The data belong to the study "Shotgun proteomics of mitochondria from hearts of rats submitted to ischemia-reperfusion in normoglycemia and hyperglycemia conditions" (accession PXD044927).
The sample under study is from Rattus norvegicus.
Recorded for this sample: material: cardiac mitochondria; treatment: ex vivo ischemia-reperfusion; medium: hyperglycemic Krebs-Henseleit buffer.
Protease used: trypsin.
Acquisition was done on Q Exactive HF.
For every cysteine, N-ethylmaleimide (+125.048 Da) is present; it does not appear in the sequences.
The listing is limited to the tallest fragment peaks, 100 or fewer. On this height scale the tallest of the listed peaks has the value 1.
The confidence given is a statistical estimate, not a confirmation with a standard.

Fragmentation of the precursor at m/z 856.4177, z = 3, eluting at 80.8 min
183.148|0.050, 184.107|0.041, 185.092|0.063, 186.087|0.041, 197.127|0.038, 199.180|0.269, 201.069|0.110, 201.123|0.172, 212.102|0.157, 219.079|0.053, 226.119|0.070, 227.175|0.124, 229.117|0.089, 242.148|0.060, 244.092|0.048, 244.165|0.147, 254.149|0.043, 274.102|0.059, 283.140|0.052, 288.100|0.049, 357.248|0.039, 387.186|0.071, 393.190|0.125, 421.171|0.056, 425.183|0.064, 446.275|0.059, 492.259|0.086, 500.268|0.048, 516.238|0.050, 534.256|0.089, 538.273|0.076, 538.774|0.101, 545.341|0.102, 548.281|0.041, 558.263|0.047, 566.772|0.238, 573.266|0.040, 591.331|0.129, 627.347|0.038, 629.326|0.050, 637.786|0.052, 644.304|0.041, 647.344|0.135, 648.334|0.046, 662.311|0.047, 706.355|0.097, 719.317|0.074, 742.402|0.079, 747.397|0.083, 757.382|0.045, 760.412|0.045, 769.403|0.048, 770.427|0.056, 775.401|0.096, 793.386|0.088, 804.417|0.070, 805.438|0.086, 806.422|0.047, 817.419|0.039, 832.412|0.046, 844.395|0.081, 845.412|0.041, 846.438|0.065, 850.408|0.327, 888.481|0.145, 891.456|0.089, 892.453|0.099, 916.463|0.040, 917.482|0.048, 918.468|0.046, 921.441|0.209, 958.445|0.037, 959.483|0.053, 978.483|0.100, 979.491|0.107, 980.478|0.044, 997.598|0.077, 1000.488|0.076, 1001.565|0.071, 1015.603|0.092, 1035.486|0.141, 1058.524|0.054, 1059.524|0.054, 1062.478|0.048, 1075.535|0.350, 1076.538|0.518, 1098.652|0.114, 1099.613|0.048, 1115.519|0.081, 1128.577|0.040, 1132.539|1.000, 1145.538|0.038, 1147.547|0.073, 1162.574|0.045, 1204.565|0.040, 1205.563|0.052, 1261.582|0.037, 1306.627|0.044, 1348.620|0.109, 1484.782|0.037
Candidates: {"LISGEFIGALAM(+15.99)SEPNAGSDVVSMR": 0.99}
Modified residues: oxidation on M12
Chemical formula: C109H179N29O38S2
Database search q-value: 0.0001
Protein's organism: Rattus norvegicus
Observed mass: 2566.231 Da
Fragment assignments: 393.190: y3 | 492.259: y4 | 591.331: y5 | 706.355: y6 | 793.386: y7 | 850.408: y8 | 921.441: y9 | 1035.486: y10 | 1132.539: y11 | 566.772: y11²⁺ | 1261.582: y12 | 1348.620: y13 | 227.175: b2 | 500.268: b5 | 647.344: b6 | 888.481: b9 | 1001.565: b10 | 1115.519: y11-NH3 | 558.263: y11-NH3²⁺ | 629.326: b6-H2O | 199.180: a2 | 242.148: int IGA | 274.102: int SGE | 283.140: int PNA | 387.186: int ISGE | 421.171: int SGEF